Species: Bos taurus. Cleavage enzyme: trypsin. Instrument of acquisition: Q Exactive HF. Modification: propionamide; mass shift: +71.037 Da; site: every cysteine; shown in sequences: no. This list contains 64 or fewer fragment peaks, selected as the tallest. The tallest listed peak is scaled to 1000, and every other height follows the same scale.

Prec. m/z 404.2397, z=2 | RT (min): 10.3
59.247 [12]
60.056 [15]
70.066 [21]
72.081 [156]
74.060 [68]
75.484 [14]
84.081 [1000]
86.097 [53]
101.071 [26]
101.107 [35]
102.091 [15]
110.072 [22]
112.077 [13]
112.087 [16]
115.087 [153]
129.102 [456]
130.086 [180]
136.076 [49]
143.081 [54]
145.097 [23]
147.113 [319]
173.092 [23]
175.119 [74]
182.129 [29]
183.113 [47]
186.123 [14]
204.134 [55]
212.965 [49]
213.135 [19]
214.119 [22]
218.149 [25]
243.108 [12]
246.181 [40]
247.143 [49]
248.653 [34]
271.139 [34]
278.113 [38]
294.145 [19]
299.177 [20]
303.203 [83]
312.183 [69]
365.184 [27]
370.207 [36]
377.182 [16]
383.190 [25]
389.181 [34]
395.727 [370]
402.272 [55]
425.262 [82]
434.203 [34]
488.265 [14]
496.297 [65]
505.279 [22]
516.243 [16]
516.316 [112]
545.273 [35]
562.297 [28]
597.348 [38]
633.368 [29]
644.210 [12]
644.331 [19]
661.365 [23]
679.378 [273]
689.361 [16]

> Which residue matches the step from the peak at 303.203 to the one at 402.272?
A gap of 99.069 fits valine (V), residue mass 99.068.

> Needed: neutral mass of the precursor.
Subtract 1.00728 from the m/z and multiply the result by 2: 806.465 Da.

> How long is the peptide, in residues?
7 residues long.

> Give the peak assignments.
y1 +K at 147.113 | y2 +V at 246.181 | y3 +G at 303.203 | y4 +V at 402.272 | y5 +N at 516.316 | y6 +Y at 679.378 | b4 at 505.279 | b5 +G at 562.297 | b6 +V at 661.365 | y1-18 at 129.102 | y1-17 at 130.086 | b3-17 at 389.181 | b5-17 at 545.273 | a1 at 101.107 | a6 at 633.368 | parent-17^2+ at 395.727 | internal NVG at 271.139 | internal NVGV at 370.207 | internal YNV at 377.182 | internal YNVG at 434.203 | imm V at 72.081 | imm K-17 at 84.081 | imm Y at 136.076

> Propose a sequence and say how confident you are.
KYNVGVK
Confidence in the match: 0.99

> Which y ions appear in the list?
y1, y2, y3, y4, y5 and y6.

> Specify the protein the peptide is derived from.
Isocitrate dehydrogenase [NADP] cytoplasmic (IDH1, Q9XSG3), residues 66 to 72.

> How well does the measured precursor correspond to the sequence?
The m/z should be 404.2398 in theory, so the error is -0.2 ppm.

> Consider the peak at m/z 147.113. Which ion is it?
m/z 147.113 corresponds to y1, i.e. the last residue (K), charge 1+.